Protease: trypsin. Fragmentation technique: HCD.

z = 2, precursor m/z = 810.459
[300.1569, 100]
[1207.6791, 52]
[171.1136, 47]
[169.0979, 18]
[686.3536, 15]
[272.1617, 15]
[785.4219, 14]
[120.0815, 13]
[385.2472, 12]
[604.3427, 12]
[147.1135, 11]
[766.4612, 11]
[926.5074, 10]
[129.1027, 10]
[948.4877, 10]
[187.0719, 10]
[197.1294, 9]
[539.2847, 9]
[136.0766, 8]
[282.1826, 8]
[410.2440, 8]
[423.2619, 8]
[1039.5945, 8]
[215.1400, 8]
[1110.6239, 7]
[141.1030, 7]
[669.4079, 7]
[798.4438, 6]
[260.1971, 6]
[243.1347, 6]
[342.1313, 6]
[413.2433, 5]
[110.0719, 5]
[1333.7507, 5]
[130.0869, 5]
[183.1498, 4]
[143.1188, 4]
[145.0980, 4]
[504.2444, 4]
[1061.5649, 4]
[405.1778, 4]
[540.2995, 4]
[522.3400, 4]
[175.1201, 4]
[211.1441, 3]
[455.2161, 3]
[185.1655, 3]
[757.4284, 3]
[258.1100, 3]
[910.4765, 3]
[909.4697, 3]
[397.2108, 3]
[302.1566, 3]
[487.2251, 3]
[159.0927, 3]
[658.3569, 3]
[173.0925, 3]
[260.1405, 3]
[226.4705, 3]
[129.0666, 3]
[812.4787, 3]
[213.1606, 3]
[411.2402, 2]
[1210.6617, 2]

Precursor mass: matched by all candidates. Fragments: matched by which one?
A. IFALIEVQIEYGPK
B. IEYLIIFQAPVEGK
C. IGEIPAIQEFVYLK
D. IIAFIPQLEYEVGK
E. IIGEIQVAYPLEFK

C, i.e. IGEIPAIQEFVYLK. Matched b and y ion counts: 1 for A, 2 for B, 12 for C, 1 for D and 4 for E.

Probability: 99%
Peak identities: 120.0815 [imm(F)], 129.1027 [y1-18], 130.0869 [y1-17], 136.0766 [imm(Y)], 141.1030 [int(PA-28)], 143.1188 [a2], 147.1135 [y1], 169.0979 [int(PA)], 171.1136 [b2], 183.1498 [int(IP-28)], 187.0719 [int(GE)], 211.1441 [int(IP)], 215.1400 [int(EI-28)], 243.1347 [int(EI)], 258.1100 [int(QE)], 260.1971 [y2], 272.1617 [a3], 282.1826 [int(IPA)], 300.1569 [b3], 385.2472 [a4], 397.2108 [int(GEIP)], 405.1778 [int(QEF)], 410.2440 [int(PAIQ)], 413.2433 [b4], 423.2619 [y3], 504.2444 [int(QEFV)], 539.2847 [int(PAIQE)], 604.3427 [y10^2], 686.3536 [int(PAIQEF)], 798.4438 [y6], 909.4697 [y7-17], 910.4765 [y7-17 isotope], 926.5074 [y7], 1039.5945 [y8], 1110.6239 [y9], 1207.6791 [y10]